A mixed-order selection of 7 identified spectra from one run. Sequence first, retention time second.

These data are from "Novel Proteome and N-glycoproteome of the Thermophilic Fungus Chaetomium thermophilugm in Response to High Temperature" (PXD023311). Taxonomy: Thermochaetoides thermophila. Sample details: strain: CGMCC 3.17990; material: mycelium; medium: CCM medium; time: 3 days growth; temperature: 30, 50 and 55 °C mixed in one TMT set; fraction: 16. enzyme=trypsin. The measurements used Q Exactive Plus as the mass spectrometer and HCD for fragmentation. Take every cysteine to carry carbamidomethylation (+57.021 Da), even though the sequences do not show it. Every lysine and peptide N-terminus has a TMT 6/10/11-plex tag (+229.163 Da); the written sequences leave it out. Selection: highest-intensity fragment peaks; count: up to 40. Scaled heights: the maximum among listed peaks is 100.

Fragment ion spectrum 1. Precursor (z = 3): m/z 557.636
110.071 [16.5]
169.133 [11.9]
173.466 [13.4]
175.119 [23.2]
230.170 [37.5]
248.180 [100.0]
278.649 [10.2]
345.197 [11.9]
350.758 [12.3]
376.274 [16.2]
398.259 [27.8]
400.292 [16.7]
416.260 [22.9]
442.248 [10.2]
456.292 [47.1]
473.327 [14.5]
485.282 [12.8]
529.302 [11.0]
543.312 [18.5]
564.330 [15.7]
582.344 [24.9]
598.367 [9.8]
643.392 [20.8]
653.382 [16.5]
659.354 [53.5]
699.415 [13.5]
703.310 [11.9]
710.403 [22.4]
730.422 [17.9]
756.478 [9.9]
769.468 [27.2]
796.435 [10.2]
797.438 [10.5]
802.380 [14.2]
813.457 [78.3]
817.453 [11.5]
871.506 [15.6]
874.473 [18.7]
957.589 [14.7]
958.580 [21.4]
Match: PAPSAGSGSSNILQR
Assignment confidence: 0.99
Alternatives: none close
Peak labels:
230.170 tag ion
398.259 b2
582.344 b4
175.119 y1
416.260 y3
710.403 b6
643.392 y5
874.473 y8
730.422 y6
653.382 b5
564.330 b4-H2O
817.453 y7
797.438 b7
tR = 14.7 min

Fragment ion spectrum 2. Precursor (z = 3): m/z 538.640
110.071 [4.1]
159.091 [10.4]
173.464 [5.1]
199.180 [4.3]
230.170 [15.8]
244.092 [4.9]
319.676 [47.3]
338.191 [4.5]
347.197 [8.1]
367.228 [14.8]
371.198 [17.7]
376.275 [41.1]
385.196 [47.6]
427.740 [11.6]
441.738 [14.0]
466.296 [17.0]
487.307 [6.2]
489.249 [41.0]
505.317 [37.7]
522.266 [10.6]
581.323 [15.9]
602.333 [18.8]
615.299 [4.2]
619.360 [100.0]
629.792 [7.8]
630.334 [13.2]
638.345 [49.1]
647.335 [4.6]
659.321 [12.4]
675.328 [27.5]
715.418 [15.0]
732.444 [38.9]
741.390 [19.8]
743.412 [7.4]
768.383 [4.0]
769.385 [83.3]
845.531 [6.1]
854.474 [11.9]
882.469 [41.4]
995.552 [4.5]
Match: HVN[Deamidated]GMLLNEK
Assignment confidence: 0.99
Alternatives: none close
Peak labels:
619.360 y3
769.385 b5
638.345 b4
385.196 b5++
319.676 b4++
882.469 b6
376.275 y1
732.444 y4
505.317 y2
741.390 a5
602.333 y3-NH3
466.296 b2
581.323 b3
230.170 tag ion
715.418 y4-NH3
367.228 b1
441.738 b6++
854.474 a6
487.307 y2-H2O
845.531 y5
244.092 internal NE
995.552 b7
110.071 imm H
tR = 17.8 min

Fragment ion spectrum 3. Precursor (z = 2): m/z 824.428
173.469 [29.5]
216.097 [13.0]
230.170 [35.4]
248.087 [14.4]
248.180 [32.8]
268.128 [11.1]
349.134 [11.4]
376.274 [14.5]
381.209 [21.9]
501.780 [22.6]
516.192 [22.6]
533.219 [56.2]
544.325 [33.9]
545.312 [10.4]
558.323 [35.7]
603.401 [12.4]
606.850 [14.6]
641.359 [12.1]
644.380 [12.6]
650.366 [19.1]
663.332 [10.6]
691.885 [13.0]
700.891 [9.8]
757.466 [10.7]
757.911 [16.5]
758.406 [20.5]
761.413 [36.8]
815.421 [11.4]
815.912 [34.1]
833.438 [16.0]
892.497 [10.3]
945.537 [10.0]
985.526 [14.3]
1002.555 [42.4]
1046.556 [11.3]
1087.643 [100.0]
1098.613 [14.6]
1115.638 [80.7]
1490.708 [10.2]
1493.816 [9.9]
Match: YRPDLAGLPSTND
Assignment confidence: 0.99
Alternatives: none close
Peak labels:
1087.643 a8
1115.638 b8
533.219 y5
1002.555 b7
761.413 b4
558.323 b8++
230.170 tag ion
815.912 prec-NH3++
516.192 y5-NH3
501.780 b7++
758.406 b12++ isotope
650.366 b10++
757.911 b12++
606.850 b9++
1098.613 b8-NH3
248.087 y2
985.526 b7-NH3
216.097 internal TN
691.885 b11-H2O++
641.359 b10-H2O++
349.134 y3
815.421 prec-H2O++
945.537 b6
700.891 b11++
tR = 20.7 min

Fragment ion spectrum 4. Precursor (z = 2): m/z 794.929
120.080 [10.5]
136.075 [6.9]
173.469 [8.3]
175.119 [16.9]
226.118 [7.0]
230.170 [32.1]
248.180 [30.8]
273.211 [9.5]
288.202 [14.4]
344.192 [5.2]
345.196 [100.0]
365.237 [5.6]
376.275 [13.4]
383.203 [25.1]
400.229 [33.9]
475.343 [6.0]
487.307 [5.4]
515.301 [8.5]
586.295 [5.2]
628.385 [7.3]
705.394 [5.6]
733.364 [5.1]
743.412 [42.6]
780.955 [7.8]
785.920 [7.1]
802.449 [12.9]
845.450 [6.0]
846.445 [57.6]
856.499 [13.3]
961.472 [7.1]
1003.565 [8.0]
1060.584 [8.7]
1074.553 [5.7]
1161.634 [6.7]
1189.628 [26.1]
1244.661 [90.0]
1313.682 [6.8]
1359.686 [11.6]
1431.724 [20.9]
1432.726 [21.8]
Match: N[Deamidated]GILDLFGEPQR
Assignment confidence: 0.99
Alternatives: none close
Peak labels:
345.196 b1
1244.661 y11
846.445 y7
743.412 b5
400.229 y3
230.170 tag ion
1189.628 b9
383.203 y3-NH3
175.119 y1
856.499 b6
120.080 imm F
1060.584 b8
515.301 b3
1003.565 b7
628.385 b4
961.472 y8
785.920 prec-H2O++
226.118 internal PQ
1161.634 a9
1074.553 y9
487.307 a3
586.295 y5
733.364 y6
tR = 33.4 min

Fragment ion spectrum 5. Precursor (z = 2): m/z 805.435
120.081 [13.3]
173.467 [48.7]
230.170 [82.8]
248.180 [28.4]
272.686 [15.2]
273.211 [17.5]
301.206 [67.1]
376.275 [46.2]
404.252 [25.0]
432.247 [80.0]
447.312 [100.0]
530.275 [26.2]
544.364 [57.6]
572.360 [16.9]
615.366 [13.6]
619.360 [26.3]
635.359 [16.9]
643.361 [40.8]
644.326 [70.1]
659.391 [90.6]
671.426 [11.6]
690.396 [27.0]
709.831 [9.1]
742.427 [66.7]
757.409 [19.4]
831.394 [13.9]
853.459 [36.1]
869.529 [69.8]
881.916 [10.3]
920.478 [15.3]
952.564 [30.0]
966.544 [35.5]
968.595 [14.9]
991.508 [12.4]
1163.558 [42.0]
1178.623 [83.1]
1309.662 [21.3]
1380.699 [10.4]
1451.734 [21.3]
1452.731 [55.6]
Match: AMPDIYAGDAK
Assignment confidence: 0.99
Alternatives: none close
Peak labels:
447.312 y2
1178.623 y9
230.170 tag ion
432.247 b2
644.326 b4
301.206 b1
376.275 y1
1163.558 b9
853.459 y6
966.544 y7
690.396 y5
619.360 y4
404.252 a2
1309.662 y10
757.409 b5
273.211 a1
920.478 b6
991.508 b7
tR = 21.5 min

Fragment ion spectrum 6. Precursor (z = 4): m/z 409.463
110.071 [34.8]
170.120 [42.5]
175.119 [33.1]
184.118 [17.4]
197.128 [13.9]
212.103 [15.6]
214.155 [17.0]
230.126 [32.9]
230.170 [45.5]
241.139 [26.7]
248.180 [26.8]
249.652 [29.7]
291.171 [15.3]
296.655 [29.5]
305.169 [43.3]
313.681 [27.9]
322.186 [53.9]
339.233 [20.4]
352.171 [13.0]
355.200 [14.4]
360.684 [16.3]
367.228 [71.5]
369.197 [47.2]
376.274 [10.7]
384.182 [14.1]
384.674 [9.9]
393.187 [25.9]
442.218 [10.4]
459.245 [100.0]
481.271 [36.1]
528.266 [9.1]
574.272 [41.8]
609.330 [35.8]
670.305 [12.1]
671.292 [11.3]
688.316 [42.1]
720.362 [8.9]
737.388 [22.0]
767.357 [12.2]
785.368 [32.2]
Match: HNQQIPNN[Deamidated]HFR
Assignment confidence: 0.95
Alternatives: none close
Peak labels:
459.245 y3
367.228 b1
322.186 y2
369.197 b4++
230.170 tag ion
305.169 b3++
688.316 y5
574.272 y4
481.271 b2
609.330 b3
110.071 imm H
175.119 y1
230.126 y3++
785.368 y6
296.655 b3-NH3++
241.139 b2++
393.187 y6++
737.388 b4
339.233 a1
184.118 b1++
360.684 b4-NH3++
212.103 internal PN
671.292 y5-NH3
442.218 y3-NH3
384.674 y6-NH3++
720.362 b4-NH3
tR = 8.1 min

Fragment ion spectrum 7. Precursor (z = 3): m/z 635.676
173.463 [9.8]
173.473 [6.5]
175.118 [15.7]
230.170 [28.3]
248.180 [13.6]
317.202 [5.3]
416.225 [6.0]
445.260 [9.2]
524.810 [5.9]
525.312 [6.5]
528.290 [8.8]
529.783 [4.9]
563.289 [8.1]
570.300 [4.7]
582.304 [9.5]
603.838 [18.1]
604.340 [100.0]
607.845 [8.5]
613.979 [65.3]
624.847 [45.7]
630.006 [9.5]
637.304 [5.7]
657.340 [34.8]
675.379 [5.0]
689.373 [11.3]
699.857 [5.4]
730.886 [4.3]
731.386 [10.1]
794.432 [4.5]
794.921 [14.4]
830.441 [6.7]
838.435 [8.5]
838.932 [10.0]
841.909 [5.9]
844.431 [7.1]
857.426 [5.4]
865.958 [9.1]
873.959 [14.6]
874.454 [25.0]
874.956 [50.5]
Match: SGAPDAEKYPNAAR
Assignment confidence: 0.99
Alternatives: none close
Peak labels:
624.847 y9++
657.340 b5
230.170 tag ion
175.118 y1
794.921 b11++
689.373 b9++
630.006 prec-NH3+++
445.260 b3
865.958 b13++
528.290 y5
607.845 b8++
830.441 b12++
525.312 y7++ isotope
524.810 y7++
857.426 b7
317.202 b1
730.886 y11++
tR = 10.8 min